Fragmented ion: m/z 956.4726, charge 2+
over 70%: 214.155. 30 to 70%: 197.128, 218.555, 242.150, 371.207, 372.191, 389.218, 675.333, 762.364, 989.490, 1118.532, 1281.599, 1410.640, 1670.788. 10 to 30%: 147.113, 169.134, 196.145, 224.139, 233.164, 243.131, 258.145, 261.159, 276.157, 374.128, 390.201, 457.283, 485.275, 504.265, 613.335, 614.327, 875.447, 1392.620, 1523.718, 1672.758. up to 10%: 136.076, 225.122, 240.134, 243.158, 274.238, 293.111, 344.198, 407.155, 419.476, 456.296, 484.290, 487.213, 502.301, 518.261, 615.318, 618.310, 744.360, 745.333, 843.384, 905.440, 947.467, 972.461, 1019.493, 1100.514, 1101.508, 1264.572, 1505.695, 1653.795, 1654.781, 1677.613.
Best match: QIFLEYENLSGNDIEK
How sure: 99%
Modified residues: none | Chemical formula: C85H130N20O30 | Precursor mass error: +2.3 ppm | Matched intensity: 78% | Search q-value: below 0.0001 | Source protein: Annexin B9 (AnxB9, P22464) | Precursor neutral mass: 1910.931 Da | Order not shown by the fragments: Q1-I2, D13-I14
Peak assignments: 147.113 -> y1, 276.157 -> y2, 504.265 -> y4, 618.310 -> y5, 675.333 -> y6, 762.364 -> y7, 875.447 -> y8, 989.490 -> y9, 1118.532 -> y10, 1281.599 -> y11, 1410.640 -> y12, 1670.788 -> y14, 242.150 -> b2, 389.218 -> b3, 502.301 -> b4, 258.145 -> y2-H2O, 744.360 -> y7-H2O, 745.333 -> y7-NH3, 972.461 -> y9-NH3, 1100.514 -> y10-H2O, 1101.508 -> y10-NH3, 1264.572 -> y11-NH3, 1392.620 -> y12-H2O, 224.139 -> b2-H2O, 225.122 -> b2-NH3, 371.207 -> b3-H2O, 372.191 -> b3-NH3, 484.290 -> b4-H2O, 485.275 -> b4-NH3, 613.335 -> b5-H2O, 905.440 -> b7-H2O, 1019.493 -> b8-H2O, 1505.695 -> b13-H2O, 214.155 -> a2, 947.467 -> parent-H2O²⁺, 233.164 -> int. IF-CO, 261.159 -> int. IF, 293.111 -> int. EY, 374.128 -> int. SGND, 390.201 -> int. FLE, 407.155 -> int. YEN, 136.076 -> Imm-Y

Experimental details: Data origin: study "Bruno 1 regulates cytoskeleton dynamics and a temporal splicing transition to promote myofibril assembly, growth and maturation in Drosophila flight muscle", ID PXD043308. The sample analysed here came from Drosophila melanogaster. Recorded for this sample: material: flight muscle. Cleaved with trypsin. Data were collected with HCD fragmentation on Q Exactive HF.